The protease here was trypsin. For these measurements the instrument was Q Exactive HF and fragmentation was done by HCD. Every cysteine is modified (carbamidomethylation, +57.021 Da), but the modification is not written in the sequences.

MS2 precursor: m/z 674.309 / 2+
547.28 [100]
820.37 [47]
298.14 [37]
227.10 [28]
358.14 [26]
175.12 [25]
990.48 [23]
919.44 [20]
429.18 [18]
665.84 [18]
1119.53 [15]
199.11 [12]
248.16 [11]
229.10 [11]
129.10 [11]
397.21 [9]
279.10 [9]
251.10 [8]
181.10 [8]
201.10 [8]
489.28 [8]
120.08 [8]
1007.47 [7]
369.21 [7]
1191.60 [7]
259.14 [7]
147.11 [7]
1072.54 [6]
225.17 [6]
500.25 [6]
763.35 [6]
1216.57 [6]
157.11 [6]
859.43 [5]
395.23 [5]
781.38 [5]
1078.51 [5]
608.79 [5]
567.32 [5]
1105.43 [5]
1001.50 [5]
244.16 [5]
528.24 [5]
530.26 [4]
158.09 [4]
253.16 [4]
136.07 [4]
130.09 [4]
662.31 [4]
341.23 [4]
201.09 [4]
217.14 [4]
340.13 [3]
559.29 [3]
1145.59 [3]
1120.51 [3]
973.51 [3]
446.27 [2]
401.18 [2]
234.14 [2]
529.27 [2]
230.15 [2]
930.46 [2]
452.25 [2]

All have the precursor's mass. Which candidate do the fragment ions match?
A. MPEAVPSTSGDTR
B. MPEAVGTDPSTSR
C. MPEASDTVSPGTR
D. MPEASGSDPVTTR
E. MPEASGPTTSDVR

Answer: B
In terms of matched b and y ions, the counts are 11 for A, 13 for B, 9 for C, 9 for D and 9 for E.

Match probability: 99%
Assignments:
157.11 y1-H2O
158.09 y1-NH3
175.12 y1
199.11 int. PE-CO
201.09 int. EA
201.10 a2
227.10 int. PE
229.10 b2
298.14 int. PEA
340.13 b3-H2O
358.14 b3
397.21 int. PEAV
401.18 a4
429.18 b4
529.27 y5-H2O
530.26 y5-NH3
547.28 y5
608.79 y12^2
662.31 y6
763.35 y7
820.37 y8
919.44 y9
990.48 y10
1119.53 y11
1216.57 y12